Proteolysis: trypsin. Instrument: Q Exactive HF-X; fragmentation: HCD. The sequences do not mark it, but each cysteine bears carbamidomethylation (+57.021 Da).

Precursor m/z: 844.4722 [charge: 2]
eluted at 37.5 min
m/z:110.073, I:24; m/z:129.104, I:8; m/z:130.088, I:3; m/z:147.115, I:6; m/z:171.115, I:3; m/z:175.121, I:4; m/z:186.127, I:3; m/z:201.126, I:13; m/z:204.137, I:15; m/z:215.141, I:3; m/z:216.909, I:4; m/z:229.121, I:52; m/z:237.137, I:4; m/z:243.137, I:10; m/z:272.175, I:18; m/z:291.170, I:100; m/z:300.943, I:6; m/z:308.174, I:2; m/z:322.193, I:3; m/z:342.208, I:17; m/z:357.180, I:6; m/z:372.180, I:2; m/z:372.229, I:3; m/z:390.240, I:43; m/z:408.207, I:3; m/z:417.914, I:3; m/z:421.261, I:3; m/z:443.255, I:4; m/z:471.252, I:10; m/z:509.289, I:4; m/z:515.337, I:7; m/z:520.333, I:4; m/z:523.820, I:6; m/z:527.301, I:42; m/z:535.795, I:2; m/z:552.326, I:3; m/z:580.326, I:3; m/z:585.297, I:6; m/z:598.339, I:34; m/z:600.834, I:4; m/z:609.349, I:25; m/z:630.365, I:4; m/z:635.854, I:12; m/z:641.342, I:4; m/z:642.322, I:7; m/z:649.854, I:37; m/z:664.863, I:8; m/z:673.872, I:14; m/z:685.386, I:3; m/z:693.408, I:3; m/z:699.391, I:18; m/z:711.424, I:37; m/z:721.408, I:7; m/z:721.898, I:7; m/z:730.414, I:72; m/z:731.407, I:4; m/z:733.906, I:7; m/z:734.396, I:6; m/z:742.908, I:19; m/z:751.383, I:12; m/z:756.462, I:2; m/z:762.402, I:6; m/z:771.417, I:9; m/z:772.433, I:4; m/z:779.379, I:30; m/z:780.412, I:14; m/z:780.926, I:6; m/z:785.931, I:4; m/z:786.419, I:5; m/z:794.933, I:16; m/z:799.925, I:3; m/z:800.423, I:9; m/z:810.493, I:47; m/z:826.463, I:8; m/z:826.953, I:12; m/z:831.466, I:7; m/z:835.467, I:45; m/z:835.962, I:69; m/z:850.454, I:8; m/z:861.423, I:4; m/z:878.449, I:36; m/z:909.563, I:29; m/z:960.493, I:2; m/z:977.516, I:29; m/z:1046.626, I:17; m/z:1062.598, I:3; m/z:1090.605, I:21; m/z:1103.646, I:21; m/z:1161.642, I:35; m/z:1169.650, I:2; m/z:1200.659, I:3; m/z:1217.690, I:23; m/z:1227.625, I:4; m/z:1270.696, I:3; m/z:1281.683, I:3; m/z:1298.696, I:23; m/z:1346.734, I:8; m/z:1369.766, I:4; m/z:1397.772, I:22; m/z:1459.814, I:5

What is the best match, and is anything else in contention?
VELENGHVVLAHVSGK
Confidence: 99%

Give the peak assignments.
mz,ion
147.115,y1
204.137,y2
291.170,y3
390.240,y4
527.301,y5
598.339,y6
711.424,y7
810.493,y8
909.563,y9
1046.626,y10
523.820,y10(2+)
1103.646,y11
552.326,y11(2+)
1217.690,y12
609.349,y12(2+)
1346.734,y13
673.872,y13(2+)
1459.814,y14
730.414,y14(2+)
794.933,y15(2+)
229.121,b2
342.208,b3
471.252,b4
585.297,b5
642.322,b6
779.379,b7
878.449,b8
977.516,b9
1090.605,b10
1161.642,b11
1298.696,b12
649.854,b12(2+)
1397.772,b13
699.391,b13(2+)
742.908,b14(2+)
771.417,b15(2+)
129.104,y1-H2O
130.088,y1-NH3
186.127,y2-H2O
372.229,y4-H2O
509.289,y5-H2O
580.326,y6-H2O
693.408,y7-H2O
1200.659,y12-NH3
600.834,y12-NH3(2+)
664.863,y13-H2O(2+)
721.408,y14-H2O(2+)
721.898,y14-NH3(2+)
785.931,y15-H2O(2+)
786.419,y15-NH3(2+)
861.423,b8-NH3
960.493,b9-NH3
1281.683,b12-NH3
641.342,b12-NH3(2+)
733.906,b14-H2O(2+)
734.396,b14-NH3(2+)
201.126,a2
443.255,a4
751.383,a7
850.454,a8
835.467,precursor-H2O(2+)
835.962,precursor-NH3(2+)
215.141,int. EL-CO
237.137,int. HV
243.137,int. EL
308.174,int. AHV
322.193,int. LAH
357.180,int. LEN
372.180,int. ELE
408.207,int. NGHV
421.261,int. VLAH
110.073,immonium H

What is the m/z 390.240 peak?
Peak m/z 390.240 -> y4: the last 4 residues (VSGK), charge 1+.